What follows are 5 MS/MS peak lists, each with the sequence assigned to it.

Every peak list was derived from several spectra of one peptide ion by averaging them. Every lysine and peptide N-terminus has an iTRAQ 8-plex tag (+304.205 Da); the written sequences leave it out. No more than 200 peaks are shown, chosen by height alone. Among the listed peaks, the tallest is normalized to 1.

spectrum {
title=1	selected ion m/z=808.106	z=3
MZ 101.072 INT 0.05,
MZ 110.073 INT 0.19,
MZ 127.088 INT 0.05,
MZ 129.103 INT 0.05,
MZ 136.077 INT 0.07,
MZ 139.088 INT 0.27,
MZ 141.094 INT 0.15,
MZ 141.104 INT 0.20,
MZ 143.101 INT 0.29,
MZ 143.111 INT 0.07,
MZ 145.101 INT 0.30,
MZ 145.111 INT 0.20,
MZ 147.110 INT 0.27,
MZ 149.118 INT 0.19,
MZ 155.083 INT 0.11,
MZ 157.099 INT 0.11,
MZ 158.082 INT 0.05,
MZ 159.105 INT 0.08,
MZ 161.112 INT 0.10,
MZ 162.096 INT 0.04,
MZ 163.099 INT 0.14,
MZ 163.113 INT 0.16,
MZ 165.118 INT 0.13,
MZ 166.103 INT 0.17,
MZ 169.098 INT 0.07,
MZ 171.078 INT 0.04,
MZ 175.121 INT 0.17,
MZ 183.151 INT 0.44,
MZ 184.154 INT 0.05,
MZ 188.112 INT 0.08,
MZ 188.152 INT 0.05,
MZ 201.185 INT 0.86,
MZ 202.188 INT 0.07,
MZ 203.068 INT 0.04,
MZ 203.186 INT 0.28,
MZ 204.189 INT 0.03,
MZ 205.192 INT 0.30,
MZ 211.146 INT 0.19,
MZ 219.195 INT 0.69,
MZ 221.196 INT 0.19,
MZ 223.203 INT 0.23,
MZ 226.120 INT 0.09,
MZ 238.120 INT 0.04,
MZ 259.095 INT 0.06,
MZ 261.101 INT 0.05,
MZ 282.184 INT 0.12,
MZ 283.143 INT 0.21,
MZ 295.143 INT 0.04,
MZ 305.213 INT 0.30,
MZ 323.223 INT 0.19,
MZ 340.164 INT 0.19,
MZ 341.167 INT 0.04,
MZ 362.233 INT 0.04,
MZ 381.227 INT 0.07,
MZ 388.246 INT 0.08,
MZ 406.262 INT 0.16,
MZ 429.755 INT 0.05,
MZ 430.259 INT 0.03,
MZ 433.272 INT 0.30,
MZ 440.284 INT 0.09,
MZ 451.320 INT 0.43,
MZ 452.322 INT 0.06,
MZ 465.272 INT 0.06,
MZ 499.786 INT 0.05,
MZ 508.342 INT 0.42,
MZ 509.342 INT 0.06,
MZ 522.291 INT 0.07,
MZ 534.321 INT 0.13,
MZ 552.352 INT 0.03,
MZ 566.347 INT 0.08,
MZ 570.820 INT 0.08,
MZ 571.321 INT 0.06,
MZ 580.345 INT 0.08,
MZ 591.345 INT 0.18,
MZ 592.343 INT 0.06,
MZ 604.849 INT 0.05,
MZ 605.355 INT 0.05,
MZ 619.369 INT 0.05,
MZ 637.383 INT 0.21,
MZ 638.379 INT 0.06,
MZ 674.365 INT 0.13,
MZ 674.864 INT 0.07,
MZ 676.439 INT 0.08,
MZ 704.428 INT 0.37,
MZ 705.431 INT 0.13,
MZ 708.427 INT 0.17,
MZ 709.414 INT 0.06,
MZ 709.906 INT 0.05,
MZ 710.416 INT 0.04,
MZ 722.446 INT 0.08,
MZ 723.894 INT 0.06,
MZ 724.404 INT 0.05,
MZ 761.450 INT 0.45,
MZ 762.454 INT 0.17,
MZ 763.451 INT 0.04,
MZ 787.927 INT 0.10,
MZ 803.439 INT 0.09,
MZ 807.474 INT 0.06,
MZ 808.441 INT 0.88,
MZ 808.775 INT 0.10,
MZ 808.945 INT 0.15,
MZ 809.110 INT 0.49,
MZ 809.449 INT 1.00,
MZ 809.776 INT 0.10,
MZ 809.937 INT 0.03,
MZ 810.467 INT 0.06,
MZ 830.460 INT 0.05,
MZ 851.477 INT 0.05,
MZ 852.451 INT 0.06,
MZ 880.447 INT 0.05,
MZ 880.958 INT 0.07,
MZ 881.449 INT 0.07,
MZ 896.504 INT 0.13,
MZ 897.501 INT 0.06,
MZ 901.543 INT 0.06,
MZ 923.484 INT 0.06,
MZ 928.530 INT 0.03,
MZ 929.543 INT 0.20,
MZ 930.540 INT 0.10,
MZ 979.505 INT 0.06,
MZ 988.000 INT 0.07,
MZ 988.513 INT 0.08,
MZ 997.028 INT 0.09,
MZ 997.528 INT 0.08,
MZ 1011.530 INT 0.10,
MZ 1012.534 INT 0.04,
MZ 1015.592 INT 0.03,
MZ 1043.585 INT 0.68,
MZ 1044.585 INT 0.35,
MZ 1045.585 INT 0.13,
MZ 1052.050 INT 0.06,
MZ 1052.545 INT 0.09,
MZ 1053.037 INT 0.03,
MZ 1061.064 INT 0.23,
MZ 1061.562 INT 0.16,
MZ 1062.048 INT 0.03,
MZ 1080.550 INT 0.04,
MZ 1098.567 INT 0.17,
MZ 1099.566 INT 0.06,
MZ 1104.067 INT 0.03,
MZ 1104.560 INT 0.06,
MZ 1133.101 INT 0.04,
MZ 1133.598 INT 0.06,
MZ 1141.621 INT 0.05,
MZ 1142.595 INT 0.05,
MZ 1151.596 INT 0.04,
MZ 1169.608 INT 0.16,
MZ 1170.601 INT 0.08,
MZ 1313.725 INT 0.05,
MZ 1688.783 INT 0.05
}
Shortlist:
  TQGLGPANPIASN(+0.98)STAEGK [99%]
Modified residues: deamidation on N13
Protein's organism: Escherichia coli
Matched peaks: b8 = 1043.585; b5 = 761.450; y1 = 451.320; y2 = 508.342; b4 = 704.428; b8 isotope = 1044.585; cleaved tag = 305.213; int. PAN = 283.143; y3 = 637.383; b7 = 929.543; int. GPAN = 340.164; b3 = 591.345; b5 isotope = 762.454; y4 = 708.427; y8 = 1098.567; y9 = 1169.608; b1 = 406.262; y6 = 896.504; b8 2nd isotope = 1045.585; b4 isotope = 705.431; b2 = 534.321; int. PIA = 282.184; y7 = 1011.530; b7 isotope = 930.540; int. GPA = 226.120; a4 = 676.439; y9 isotope = 1170.601; b3 isotope = 592.343; y2 isotope = 509.342; y3 isotope = 638.379; y1 isotope = 452.322; y8 isotope = 1099.566; a7 = 901.543; y6 isotope = 897.501; y3-H2O = 619.369; immonium Q = 101.072; y9-H2O = 1151.596; y8-H2O = 1080.550; int. GPAN isotope = 341.167; b5 2nd isotope = 763.451; y7 isotope = 1012.534; a8 = 1015.592

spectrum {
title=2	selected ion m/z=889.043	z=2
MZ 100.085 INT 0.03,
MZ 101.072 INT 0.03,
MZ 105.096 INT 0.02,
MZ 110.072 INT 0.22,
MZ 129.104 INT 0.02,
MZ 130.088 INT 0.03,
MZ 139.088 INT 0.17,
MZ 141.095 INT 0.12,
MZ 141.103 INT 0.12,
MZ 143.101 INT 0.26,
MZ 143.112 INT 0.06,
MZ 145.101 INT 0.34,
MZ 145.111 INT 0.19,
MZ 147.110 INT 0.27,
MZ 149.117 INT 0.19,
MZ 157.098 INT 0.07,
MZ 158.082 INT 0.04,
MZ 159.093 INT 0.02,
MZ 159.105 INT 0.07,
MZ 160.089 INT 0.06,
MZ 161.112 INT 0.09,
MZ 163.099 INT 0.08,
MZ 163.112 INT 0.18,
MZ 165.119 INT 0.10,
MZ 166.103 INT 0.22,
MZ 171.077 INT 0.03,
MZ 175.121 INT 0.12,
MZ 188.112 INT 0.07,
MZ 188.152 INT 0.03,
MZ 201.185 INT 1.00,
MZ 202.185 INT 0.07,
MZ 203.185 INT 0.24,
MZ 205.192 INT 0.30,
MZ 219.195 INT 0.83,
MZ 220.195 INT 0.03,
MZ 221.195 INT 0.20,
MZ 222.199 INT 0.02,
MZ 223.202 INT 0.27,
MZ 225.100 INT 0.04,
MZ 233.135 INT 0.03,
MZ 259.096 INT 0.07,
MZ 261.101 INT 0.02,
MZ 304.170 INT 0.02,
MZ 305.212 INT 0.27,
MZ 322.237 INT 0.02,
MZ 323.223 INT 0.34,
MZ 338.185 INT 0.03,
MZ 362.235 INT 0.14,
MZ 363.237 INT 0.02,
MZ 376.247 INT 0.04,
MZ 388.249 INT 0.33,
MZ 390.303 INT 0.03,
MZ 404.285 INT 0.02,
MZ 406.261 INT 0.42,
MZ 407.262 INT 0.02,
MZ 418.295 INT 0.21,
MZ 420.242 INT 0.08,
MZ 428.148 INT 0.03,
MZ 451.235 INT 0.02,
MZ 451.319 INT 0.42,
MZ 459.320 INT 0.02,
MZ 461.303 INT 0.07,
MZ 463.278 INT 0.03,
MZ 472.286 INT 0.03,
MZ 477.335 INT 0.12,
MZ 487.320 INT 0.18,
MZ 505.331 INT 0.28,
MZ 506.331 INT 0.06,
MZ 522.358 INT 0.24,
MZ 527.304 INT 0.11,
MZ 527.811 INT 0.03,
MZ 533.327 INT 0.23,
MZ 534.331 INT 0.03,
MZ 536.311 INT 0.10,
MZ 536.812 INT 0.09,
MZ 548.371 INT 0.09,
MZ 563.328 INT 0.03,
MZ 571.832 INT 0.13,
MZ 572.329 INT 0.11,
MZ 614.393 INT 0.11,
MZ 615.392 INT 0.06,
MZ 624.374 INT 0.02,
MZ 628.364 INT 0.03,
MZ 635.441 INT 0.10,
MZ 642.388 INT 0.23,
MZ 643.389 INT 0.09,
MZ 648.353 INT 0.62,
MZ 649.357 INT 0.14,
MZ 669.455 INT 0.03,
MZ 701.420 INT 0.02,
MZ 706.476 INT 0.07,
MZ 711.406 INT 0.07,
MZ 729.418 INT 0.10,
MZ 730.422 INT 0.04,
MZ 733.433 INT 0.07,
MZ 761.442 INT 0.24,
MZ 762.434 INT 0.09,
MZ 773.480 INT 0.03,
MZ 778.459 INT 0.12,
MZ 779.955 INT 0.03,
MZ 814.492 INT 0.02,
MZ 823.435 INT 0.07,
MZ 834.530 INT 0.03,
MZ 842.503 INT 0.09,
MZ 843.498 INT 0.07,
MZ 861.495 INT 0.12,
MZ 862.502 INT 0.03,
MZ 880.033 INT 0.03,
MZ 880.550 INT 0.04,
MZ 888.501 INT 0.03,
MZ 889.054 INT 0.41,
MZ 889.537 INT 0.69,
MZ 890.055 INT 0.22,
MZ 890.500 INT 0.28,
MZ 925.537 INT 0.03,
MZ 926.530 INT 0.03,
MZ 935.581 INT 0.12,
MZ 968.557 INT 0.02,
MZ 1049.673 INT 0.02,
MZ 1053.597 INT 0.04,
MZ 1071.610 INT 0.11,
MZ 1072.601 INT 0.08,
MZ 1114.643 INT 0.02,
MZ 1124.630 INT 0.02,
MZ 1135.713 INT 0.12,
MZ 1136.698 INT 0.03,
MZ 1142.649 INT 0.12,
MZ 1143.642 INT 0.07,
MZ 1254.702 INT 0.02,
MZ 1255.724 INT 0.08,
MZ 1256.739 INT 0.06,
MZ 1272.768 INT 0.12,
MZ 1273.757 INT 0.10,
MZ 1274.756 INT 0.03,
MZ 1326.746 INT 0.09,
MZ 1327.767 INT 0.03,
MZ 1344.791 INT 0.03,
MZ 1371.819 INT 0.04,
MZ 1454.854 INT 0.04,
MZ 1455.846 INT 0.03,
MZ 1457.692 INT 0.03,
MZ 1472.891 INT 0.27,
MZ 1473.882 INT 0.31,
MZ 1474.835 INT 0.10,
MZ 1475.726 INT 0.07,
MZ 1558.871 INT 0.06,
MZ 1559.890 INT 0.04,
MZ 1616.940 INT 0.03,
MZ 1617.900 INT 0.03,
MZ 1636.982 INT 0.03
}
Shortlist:
  TVHSLTQALAK [99%]
Modified residues: only the fixed ones
Protein's organism: Escherichia coli
Matched peaks: b1 = 406.261; y1 = 451.319; prec 2+ = 889.054; b2 = 505.331; cleaved tag = 305.212; y2 = 522.358; b3 = 642.388; immonium H = 110.072; b2-H2O = 487.320; b8 2+ = 571.832; y6 = 935.581; b8 = 1142.649; a2 = 477.335; y8 = 1135.713; y9 = 1272.768; b7 = 1071.610; b7-H2O 2+ = 527.304; b8 2+ isotope = 572.329; a3 = 614.393; b4 = 729.418; y9 isotope = 1273.757; y3 = 635.441; b7 2+ = 536.311; b5 = 842.503; b10 = 1326.746; b3 isotope = 643.389; b7 2+ isotope = 536.812; b9 = 1255.724; b7 isotope = 1072.601; b4-H2O = 711.406; b8 isotope = 1143.642; y4 = 706.476; b5 isotope = 843.498; b2 isotope = 506.331; b9 isotope = 1256.739; a3 isotope = 615.392; b7-H2O = 1053.597; y10 = 1371.819; b4 isotope = 730.422; prec-H2O 2+ = 880.033; y8 isotope = 1136.698; b6-H2O 2+ = 463.278; b6-H2O isotope = 926.530; b10 isotope = 1327.767; int. HSL = 338.185; b9 2+ = 628.364; b6-H2O = 925.537; y9 2nd isotope = 1274.756; immonium Q = 101.072; b6 2+ = 472.286; b7-H2O 2+ isotope = 527.811; y5 = 834.530; a8 = 1114.643; b3-H2O = 624.374; b1 isotope = 407.262; b8-H2O = 1124.630; a4 = 701.420

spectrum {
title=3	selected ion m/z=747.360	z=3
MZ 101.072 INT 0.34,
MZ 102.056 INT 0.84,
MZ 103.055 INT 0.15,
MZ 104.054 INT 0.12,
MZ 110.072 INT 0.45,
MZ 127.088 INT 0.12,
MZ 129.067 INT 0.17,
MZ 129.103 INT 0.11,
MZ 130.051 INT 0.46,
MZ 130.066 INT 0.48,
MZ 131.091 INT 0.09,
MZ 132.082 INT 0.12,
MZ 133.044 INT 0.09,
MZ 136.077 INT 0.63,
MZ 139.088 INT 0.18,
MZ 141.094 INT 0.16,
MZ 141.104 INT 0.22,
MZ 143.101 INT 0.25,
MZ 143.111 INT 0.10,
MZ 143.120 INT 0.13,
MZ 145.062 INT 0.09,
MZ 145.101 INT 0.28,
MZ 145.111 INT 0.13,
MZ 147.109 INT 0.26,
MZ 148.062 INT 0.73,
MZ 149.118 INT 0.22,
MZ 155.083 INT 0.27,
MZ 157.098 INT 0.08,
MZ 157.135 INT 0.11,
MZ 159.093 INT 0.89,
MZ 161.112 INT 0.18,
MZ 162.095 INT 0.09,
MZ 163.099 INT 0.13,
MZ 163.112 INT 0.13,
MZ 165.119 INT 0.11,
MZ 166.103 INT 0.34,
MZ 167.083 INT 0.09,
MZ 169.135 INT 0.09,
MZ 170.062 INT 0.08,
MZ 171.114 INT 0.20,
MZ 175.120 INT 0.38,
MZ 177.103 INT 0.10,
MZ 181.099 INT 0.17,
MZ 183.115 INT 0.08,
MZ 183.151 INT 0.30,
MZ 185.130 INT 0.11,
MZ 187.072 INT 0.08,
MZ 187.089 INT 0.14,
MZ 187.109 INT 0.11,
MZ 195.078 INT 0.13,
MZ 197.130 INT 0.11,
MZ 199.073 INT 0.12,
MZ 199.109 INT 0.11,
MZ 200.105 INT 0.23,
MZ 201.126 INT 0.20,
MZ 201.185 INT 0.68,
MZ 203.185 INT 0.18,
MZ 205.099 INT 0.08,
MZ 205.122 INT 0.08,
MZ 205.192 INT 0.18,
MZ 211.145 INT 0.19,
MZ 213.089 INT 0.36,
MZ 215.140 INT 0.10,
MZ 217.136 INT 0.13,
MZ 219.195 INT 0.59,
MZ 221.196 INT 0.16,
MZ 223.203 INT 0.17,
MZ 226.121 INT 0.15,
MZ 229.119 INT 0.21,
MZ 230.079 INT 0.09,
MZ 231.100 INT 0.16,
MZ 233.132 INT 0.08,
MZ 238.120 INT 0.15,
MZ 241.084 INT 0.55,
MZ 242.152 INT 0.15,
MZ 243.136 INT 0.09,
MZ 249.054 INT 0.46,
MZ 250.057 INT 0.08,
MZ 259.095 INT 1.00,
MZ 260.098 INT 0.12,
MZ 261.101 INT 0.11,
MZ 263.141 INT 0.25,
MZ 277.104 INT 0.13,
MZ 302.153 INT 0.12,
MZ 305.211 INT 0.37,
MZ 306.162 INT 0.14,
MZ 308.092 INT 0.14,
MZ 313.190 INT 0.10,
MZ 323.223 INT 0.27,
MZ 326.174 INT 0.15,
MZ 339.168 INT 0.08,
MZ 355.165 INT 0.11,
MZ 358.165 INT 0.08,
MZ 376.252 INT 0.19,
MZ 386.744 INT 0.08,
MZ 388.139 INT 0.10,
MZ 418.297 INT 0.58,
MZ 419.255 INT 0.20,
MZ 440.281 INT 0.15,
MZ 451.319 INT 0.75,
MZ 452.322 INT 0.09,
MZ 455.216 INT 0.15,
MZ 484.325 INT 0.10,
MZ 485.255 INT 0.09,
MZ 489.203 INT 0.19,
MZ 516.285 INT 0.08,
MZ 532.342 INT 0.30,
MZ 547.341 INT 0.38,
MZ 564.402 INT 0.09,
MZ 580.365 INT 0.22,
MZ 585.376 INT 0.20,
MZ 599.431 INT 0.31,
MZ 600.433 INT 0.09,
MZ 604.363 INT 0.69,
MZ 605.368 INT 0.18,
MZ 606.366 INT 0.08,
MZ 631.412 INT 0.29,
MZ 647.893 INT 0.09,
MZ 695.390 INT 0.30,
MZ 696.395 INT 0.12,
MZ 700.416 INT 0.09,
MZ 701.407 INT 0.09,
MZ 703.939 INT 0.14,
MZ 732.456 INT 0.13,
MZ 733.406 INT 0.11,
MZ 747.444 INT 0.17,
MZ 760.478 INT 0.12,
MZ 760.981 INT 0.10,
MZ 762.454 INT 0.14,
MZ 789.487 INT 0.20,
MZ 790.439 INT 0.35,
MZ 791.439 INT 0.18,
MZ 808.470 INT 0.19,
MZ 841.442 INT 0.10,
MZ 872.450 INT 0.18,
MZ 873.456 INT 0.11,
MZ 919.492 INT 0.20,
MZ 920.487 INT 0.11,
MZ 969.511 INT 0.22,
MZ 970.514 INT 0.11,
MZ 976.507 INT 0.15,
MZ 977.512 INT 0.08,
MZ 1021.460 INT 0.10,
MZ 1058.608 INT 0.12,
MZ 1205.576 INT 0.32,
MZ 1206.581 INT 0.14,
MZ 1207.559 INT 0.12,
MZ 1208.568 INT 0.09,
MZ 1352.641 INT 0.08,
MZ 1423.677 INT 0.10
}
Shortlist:
  LEGWEGN(+0.98)GGFAQLAVEEE [99%]
Modified residues: deamidation on N7
Protein's organism: Escherichia coli
Matched peaks: y2-H2O = 259.095; immonium W = 159.093; immonium E = 102.056; y1 = 148.062; b3 = 604.363; b1 = 418.297; y1-H2O = 130.051; b2 = 547.341; cleaved tag = 305.211; b4 = 790.439; immonium Q = 101.072; b9 = 1205.576; b5 = 919.492; b3 isotope = 605.368; b4 isotope = 791.439; b6 = 976.507; b9 isotope = 1206.581; a4 = 762.454; y2 = 277.104; y2-H2O isotope = 260.098; b5 isotope = 920.487; b11 = 1423.677; int. AQL = 313.190; y3-H2O = 388.139; int. GN(+0.98)G = 230.079; b3 2nd isotope = 606.366; int. VEE = 358.165; b10 = 1352.641; b6 isotope = 977.512

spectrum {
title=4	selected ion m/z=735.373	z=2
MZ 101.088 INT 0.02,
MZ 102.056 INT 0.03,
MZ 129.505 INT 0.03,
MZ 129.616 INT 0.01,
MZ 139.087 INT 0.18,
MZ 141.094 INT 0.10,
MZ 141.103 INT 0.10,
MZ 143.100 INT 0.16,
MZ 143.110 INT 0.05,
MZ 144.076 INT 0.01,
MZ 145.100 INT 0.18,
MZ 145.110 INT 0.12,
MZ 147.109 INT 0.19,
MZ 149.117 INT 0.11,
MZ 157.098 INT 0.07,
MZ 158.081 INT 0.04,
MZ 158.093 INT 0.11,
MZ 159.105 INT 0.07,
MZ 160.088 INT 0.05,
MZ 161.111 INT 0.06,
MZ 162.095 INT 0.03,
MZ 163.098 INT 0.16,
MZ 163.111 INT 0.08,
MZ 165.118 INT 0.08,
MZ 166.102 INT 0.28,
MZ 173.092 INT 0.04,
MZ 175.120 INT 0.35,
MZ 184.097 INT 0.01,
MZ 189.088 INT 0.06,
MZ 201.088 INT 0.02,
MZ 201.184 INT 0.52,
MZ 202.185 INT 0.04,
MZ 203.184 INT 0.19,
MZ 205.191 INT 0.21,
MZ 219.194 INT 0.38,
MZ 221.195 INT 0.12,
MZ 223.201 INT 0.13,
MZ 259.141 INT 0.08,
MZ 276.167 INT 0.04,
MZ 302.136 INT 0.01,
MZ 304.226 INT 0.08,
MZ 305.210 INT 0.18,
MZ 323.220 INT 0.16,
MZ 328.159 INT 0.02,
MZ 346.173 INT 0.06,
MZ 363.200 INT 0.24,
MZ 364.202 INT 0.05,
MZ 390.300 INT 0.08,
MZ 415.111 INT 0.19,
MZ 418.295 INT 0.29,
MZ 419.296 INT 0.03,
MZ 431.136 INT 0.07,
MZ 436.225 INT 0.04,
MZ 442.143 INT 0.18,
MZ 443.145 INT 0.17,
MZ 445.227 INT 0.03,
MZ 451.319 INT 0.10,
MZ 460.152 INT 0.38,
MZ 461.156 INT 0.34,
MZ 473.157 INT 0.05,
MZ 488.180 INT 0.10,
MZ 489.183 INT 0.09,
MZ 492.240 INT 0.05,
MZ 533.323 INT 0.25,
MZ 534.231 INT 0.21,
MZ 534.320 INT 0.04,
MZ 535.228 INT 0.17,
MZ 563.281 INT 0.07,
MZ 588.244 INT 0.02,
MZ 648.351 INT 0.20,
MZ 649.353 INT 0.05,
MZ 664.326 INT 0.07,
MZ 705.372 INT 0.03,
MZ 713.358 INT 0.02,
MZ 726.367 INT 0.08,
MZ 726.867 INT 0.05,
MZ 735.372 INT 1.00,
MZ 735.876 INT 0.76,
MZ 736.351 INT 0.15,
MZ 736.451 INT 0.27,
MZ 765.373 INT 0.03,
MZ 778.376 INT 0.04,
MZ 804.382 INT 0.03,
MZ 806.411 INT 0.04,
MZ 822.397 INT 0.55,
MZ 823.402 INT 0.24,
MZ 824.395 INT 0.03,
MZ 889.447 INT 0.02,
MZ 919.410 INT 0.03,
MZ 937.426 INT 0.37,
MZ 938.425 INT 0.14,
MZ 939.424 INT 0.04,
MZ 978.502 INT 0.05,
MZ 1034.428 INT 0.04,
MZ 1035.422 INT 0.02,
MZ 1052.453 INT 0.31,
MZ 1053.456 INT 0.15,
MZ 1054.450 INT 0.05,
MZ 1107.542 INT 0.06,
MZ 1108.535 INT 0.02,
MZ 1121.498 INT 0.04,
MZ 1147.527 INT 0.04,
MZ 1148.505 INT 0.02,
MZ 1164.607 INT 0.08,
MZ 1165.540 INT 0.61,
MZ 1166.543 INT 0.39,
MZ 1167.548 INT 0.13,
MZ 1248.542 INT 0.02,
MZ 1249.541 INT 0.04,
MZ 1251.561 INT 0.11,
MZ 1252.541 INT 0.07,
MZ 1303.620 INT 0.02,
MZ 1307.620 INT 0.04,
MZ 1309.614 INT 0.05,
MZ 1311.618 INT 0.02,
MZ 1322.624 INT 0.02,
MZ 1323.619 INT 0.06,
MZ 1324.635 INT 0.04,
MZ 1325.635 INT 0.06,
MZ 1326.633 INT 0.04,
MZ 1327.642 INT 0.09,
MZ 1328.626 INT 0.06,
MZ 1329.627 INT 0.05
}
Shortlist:
  LDDGTTAESTR [99%]
Modified residues: only the fixed ones
Protein's organism: Escherichia coli
Matched peaks: prec 2+ = 735.372; prec 2+ isotope = 735.876; y8 = 822.397; y9 = 937.426; y1 = 175.120; y10 = 1052.453; b1 = 418.295; b2 = 533.323; y3 = 363.200; y8 isotope = 823.402; b3 = 648.351; cleaved tag = 305.210; y10 isotope = 1053.456; y9 isotope = 938.425; y1-NH3 = 158.093; y2-NH3 = 259.141; a1 = 390.300; prec-H2O 2+ = 726.367; y6 = 664.326; y5 = 563.281; b8 = 1107.542; y3-NH3 = 346.173; y3 isotope = 364.202; prec-H2O 2+ isotope = 726.867; b7 = 978.502; y4 = 492.240; b3 isotope = 649.353; y10 2nd isotope = 1054.450; y2 = 276.167; b5 = 806.411; y10-H2O = 1034.428; b2 isotope = 534.320; y9 2nd isotope = 939.424; y8 2nd isotope = 824.395; b1 isotope = 419.296; y7 = 765.373; immonium E = 102.056; y9-H2O = 919.410; y8-H2O = 804.382; b4 = 705.372; b6-H2O = 889.447; b8 isotope = 1108.535; y10-H2O isotope = 1035.422; int. TAE = 302.136

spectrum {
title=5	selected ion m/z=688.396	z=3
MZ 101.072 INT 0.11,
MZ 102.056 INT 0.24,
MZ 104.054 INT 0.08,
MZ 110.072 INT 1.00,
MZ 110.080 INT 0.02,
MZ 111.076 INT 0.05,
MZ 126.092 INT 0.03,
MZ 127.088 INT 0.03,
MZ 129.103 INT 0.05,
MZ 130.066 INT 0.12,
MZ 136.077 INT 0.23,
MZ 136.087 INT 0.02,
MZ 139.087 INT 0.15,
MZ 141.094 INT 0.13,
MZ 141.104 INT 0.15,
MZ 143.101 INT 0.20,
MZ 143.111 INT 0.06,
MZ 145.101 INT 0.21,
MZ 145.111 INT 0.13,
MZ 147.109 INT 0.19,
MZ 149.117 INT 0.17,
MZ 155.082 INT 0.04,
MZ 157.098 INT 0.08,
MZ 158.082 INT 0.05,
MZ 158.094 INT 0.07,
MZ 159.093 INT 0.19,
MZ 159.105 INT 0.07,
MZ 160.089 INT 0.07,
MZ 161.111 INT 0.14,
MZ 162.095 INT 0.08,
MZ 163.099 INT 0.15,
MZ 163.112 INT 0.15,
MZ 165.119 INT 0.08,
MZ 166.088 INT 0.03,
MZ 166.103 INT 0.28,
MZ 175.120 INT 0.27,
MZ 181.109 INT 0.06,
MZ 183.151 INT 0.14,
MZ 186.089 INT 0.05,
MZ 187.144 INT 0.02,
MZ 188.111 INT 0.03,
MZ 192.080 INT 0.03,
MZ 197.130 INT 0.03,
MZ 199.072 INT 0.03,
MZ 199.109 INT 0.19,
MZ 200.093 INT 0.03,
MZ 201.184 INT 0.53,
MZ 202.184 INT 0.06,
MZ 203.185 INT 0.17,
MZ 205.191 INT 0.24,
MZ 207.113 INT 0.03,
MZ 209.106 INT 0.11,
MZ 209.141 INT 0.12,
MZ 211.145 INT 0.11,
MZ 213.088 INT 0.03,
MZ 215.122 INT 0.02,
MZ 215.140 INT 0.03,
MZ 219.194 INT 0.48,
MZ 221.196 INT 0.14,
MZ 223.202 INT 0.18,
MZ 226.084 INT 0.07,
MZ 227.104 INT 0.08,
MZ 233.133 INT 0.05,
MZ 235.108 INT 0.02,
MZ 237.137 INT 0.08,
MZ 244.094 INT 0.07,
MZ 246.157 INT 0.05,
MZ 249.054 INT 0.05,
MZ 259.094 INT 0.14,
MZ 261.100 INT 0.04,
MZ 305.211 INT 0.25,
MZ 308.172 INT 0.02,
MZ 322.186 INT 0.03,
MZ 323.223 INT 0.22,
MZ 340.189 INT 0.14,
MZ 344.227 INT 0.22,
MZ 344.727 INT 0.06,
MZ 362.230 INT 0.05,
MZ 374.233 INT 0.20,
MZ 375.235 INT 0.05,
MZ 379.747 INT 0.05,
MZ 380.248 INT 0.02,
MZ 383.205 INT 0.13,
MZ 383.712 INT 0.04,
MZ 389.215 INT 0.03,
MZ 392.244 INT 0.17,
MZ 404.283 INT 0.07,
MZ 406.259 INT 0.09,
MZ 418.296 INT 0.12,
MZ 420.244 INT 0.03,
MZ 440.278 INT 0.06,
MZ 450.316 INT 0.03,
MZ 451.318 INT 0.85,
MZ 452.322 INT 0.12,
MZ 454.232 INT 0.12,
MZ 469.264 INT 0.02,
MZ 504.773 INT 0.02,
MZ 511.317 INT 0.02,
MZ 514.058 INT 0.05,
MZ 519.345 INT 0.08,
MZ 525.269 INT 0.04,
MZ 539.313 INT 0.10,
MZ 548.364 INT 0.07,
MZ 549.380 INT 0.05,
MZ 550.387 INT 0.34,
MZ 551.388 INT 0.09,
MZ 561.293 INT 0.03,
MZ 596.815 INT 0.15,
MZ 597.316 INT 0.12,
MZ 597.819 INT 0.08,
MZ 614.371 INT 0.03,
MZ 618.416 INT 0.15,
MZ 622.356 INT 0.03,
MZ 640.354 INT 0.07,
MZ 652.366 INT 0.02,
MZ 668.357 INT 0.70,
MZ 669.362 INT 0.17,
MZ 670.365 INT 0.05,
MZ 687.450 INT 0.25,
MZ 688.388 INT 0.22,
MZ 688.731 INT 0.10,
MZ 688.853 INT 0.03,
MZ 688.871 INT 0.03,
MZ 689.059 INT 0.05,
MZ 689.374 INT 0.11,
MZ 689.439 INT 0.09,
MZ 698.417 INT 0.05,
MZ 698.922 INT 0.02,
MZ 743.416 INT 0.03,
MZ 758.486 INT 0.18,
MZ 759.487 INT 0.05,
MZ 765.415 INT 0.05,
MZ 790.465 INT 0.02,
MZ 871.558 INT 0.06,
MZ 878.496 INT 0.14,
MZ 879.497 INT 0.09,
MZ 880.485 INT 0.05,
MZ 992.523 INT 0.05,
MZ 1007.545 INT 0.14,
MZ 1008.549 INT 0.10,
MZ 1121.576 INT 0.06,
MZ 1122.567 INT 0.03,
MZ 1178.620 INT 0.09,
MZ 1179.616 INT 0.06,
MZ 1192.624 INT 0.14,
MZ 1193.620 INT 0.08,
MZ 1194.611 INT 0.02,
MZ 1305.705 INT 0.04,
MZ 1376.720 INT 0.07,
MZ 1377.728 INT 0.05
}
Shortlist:
  SFEPLENALAHVK [99%]
Modified residues: only the fixed ones
Protein's organism: Escherichia coli
Matched peaks: immonium H = 110.072; y1 = 451.318; b3 = 668.357; y2 = 550.387; cleaved tag = 305.211; immonium E = 102.056; prec 3+ = 688.388; y3 2+ = 344.227; y4 = 758.486; b1 = 392.244; b3 isotope = 669.362; b6 = 1007.545; b5 = 878.496; int. EPL = 340.189; b8 = 1192.624; int. PLEN = 454.232; y1 isotope = 452.322; b6 isotope = 1008.549; prec 3+ isotope = 688.731; b2 = 539.313; y2 isotope = 551.388; b5 isotope = 879.497; b8 isotope = 1193.620; b10 = 1376.720; a3 = 640.354; y3 2+ isotope = 344.727; b7 = 1121.576; y5 = 871.558; immonium H isotope = 111.076; b5 2nd isotope = 880.485; y4 isotope = 759.487; b3 2nd isotope = 670.365; prec 3+ 2nd isotope = 689.059; y4 2+ = 379.747; b10 isotope = 1377.728; y10 2+ = 698.417; b4 = 765.415; int. PLENA = 525.269; b9 = 1305.705; int. LAH = 322.186; b7 isotope = 1122.567; b8 2nd isotope = 1194.611; int. AHV = 308.172; y4 2+ isotope = 380.248; a2 = 511.317; y10 2+ isotope = 698.922

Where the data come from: The sample derives from Escherichia coli. The fragmentation method was HCD.